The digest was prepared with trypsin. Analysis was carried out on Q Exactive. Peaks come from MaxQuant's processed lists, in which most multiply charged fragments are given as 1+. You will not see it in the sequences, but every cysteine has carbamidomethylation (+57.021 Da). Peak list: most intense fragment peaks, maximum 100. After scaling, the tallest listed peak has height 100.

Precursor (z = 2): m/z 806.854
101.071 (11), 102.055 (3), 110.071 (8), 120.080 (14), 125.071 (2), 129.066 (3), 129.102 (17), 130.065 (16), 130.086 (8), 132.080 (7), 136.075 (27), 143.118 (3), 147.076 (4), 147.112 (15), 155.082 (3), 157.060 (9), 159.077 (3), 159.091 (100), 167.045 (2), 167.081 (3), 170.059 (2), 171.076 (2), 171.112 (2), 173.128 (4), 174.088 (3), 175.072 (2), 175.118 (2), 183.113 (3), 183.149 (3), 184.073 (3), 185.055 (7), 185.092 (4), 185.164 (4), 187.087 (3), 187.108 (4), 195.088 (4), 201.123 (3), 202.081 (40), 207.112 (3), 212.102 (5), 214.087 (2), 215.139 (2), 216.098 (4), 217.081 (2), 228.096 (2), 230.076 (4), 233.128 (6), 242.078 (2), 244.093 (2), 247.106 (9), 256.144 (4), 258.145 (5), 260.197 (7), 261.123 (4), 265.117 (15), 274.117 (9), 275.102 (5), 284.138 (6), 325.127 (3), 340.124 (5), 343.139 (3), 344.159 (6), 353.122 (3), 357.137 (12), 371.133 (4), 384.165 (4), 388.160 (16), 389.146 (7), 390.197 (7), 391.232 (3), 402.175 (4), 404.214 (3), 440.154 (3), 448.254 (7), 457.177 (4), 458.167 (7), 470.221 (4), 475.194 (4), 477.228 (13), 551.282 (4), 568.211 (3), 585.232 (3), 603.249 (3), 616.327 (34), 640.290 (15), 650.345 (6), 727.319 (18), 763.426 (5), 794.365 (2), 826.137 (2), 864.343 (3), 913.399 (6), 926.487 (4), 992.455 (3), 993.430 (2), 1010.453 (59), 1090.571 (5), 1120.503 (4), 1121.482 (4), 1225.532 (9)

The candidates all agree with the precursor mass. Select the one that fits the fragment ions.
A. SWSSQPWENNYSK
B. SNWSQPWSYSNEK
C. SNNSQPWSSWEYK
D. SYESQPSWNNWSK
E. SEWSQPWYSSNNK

SNWSQPWSYSNEK (B).

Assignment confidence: secure
Fragment annotation: 159.09 -> Imm-W; 1010.45 -> y8+; 202.08 -> b2+; 136.08 -> Imm-Y; 727.32 -> y6+; 129.10 -> y1-H2O+; 388.16 -> b3+; 640.29 -> y5+; 147.11 -> y1+; 477.23 -> y4+; 101.07 -> Imm-Q; 1225.53 -> y10+; 274.12 -> internal-WS; 130.09 -> y1-NH3+; 185.06 -> b2-NH3+; 390.20 -> y3+; 458.17 -> b4-NH3+; 284.14 -> internal-PW; 913.40 -> y7+; 258.15 -> y2-H2O+; 402.18 -> internal-WSQ; 1121.48 -> y9-NH3+; 457.18 -> b4-H2O+; 384.17 -> internal-WSQ-H2O; 256.14 -> internal-PW-CO; 475.19 -> b4+; 1120.50 -> y9-H2O+; 216.10 -> internal-SQ; 371.13 -> b3-NH3+; 184.07 -> b2-H2O+; 174.09 -> a2+; 102.06 -> Imm-E; 603.25 -> b5+; 244.09 -> internal-NE; 993.43 -> y8-NH3+